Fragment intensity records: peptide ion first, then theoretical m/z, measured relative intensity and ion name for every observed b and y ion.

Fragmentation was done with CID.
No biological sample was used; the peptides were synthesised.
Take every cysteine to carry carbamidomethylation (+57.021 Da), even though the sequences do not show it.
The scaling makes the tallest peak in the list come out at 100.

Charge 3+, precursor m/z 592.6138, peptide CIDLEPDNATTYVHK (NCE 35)
BEGIN PEAKS
(274.122,9) = b2
(284.172,2) = y2
(324.179,1) = y5(2+)
(374.703,3) = y6(2+)
(383.240,2) = y3
(389.149,9) = b3
(410.222,1) = y7(2+)
(467.243,7) = y8(2+)
(502.233,3) = b4
(546.303,4) = y4
(573.283,46) = y10(2+)
(631.276,10) = b5
(637.804,11) = y11(2+)
(647.351,6) = y5
(694.346,14) = y12(2+)
(748.399,11) = y6
(751.860,100) = y13(2+)
(808.402,3) = y14(2+)
(815.364,3) = b14(2+)
(819.436,3) = y7
(843.355,2) = b7
(933.479,2) = y8
(957.398,2) = b8
(1028.435,1) = b9
(1145.559,6) = y10
END PEAKS

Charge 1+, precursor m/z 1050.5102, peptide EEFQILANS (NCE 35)
BEGIN PEAKS
(404.214,1) = y4
(406.161,5) = b3
(517.298,7) = y5
(534.219,6) = b4
(645.357,4) = y6
(647.304,38) = b5
(760.388,62) = b6
(792.425,8) = y7
(831.425,100) = b7
(921.468,1) = y8
(945.468,61) = b8
END PEAKS

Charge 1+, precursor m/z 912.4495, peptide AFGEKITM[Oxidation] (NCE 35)
BEGIN PEAKS
(276.134,1) = b3
(405.177,17) = b4
(508.280,9) = y4
(533.272,20) = b5
(637.323,3) = y5
(646.356,100) = b6
(694.344,16) = y6
(747.404,54) = b7
(841.412,2) = y7
END PEAKS

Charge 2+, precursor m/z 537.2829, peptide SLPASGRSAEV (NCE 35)
BEGIN PEAKS
(201.123,2) = b2
(378.704,3) = b8(2+)
(437.225,100) = y9(2+)
(456.245,1) = b5
(478.743,9) = b10(2+)
(618.321,2) = y6
(705.353,1) = y7
(827.437,2) = b9
(873.442,7) = y9
END PEAKS

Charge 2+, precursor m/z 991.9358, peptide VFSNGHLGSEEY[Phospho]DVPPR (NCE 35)
BEGIN PEAKS
(369.224,52) = y3
(406.706,1) = b8(2+)
(468.293,52) = y4
(579.265,2) = b11(2+)
(583.320,2) = y5
(614.748,6) = y10(2+)
(642.299,16) = b6
(671.290,1) = y11(2+)
(739.819,8) = y12(2+)
(755.383,25) = b7
(758.293,2) = b13(2+)
(768.330,11) = y13(2+)
(807.827,1) = b14(2+)
(812.405,10) = b8
(825.351,9) = y14(2+)
(826.349,12) = y6
(868.867,27) = y15(2+)
(899.437,5) = b9
(904.880,1) = b16(2+)
(942.402,100) = y16(2+)
(955.392,16) = y7
(1028.480,7) = b10
(1084.435,1) = y8
(1157.522,4) = b11
(1171.467,15) = y9
(1228.488,56) = y10
(1341.572,26) = y11
(1400.552,3) = b12
(1478.631,3) = y12
(1515.579,33) = b13
(1535.653,4) = y13
(1614.647,49) = b14
(1736.728,2) = y15
END PEAKS

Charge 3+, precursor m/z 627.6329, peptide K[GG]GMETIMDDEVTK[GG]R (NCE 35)
BEGIN PEAKS
(216.107,1) = b3(2+)
(259.656,3) = y3(2+)
(300.167,2) = b2
(309.190,4) = y4(2+)
(373.711,7) = y5(2+)
(387.694,2) = b6(2+)
(417.257,25) = y2
(431.207,13) = b3
(453.215,8) = b7(2+)
(488.738,15) = y7(2+)
(510.728,8) = b8(2+)
(518.305,100) = y3
(554.259,35) = y8(2+)
(560.250,22) = b4
(568.242,12) = b9(2+)
(610.801,24) = y9(2+)
(617.373,51) = y4
(632.763,1) = b10(2+)
(661.297,25) = b5
(682.297,13) = b11(2+)
(725.846,9) = y11(2+)
(732.821,5) = b12(2+)
(746.416,21) = y5
(774.381,65) = b6
(791.366,10) = y12(2+)
(819.877,26) = y13(2+)
(853.890,20) = b13(2+)
(861.442,20) = y6
(905.422,19) = b7
(976.469,25) = y7
(1020.449,10) = b8
(1107.510,10) = y8
(1135.476,6) = b9
(1264.518,7) = b10
(1363.587,1) = b11
END PEAKS

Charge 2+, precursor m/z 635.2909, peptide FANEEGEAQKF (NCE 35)
BEGIN PEAKS
(219.113,16) = b2
(294.181,66) = y2
(311.663,8) = y5(2+)
(333.156,14) = b3
(404.695,9) = y7(2+)
(422.240,16) = y3
(462.198,30) = b4
(493.277,58) = y4
(526.238,30) = y9(2+)
(552.751,32) = b10(2+)
(561.757,12) = y10(2+)
(591.241,39) = b5
(622.320,13) = y5
(648.262,4) = b6
(679.341,92) = y6
(777.305,26) = b7
(808.384,67) = y7
(848.342,17) = b8
(937.426,26) = y8
(976.401,100) = b9
(1051.469,61) = y9
(1104.496,13) = b10
(1122.506,8) = y10
END PEAKS

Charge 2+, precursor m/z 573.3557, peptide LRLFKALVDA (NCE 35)
BEGIN PEAKS
(270.192,7) = b2
(304.150,4) = y3
(329.724,4) = b5(2+)
(383.277,4) = b3
(421.784,15) = b7(2+)
(471.318,41) = b8(2+)
(488.271,7) = y5
(516.814,4) = y9(2+)
(528.832,100) = b9(2+)
(530.345,33) = b4
(658.440,30) = b5
(729.477,19) = b6
(842.561,33) = b7
(941.629,15) = b8
END PEAKS

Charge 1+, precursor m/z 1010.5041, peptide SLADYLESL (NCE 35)
BEGIN PEAKS
(348.177,1) = y3
(387.187,3) = b4
(461.261,3) = y4
(550.251,11) = b5
(624.324,8) = y5
(663.335,29) = b6
(739.351,6) = y6
(792.377,92) = b7
(810.388,12) = y7
(879.409,100) = b8
(923.472,3) = y8
END PEAKS

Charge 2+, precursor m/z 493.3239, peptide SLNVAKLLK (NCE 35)
BEGIN PEAKS
(147.113,6) = y1
(201.123,21) = b2
(260.197,7) = y2
(286.710,2) = y5(2+)
(315.166,24) = b3
(336.244,2) = y6(2+)
(373.281,15) = y3
(393.266,94) = y7(2+)
(414.235,12) = b4
(449.808,21) = y8(2+)
(485.272,4) = b5
(501.376,11) = y4
(572.413,85) = y5
(613.367,2) = b6
(671.481,40) = y6
(726.451,13) = b7
(785.524,100) = y7
(839.535,28) = b8
END PEAKS

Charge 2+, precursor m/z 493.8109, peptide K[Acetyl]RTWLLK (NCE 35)
BEGIN PEAKS
(147.113,10) = y1
(260.197,16) = y2
(307.674,2) = b4(2+)
(327.214,2) = b2
(364.216,7) = b5(2+)
(373.281,4) = y3
(420.758,5) = b6(2+)
(428.262,3) = b3
(559.360,2) = y4
(614.341,13) = b4
(660.408,4) = y5
(727.425,83) = b5
(840.509,100) = b6
END PEAKS

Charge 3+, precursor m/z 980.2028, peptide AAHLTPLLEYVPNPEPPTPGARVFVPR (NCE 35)
BEGIN PEAKS
(352.708,1) = b7(2+)
(393.224,3) = b4
(494.272,11) = b5
(499.798,2) = y9(2+)
(647.375,23) = y12(2+)
(704.409,2) = b7
(760.423,2) = y14(2+)
(817.493,3) = b8
(865.970,16) = y16(2+)
(915.505,6) = y17(2+)
(946.536,2) = b9
(971.009,2) = b18(2+)
(997.036,8) = y18(2+)
(998.589,3) = y9
(1019.536,1) = b19(2+)
(1048.047,2) = b20(2+)
(1061.558,7) = y19(2+)
(1109.599,6) = b10
(1118.100,2) = y20(2+)
(1161.616,2) = b22(2+)
(1174.642,7) = y21(2+)
(1196.690,1) = y11
(1208.667,5) = b11
(1211.150,2) = b23(2+)
(1223.168,100) = y22(2+)
(1273.692,55) = y23(2+)
(1284.684,1) = b24(2+)
(1293.743,3) = y12
(1330.234,24) = y24(2+)
(1645.858,3) = b15
END PEAKS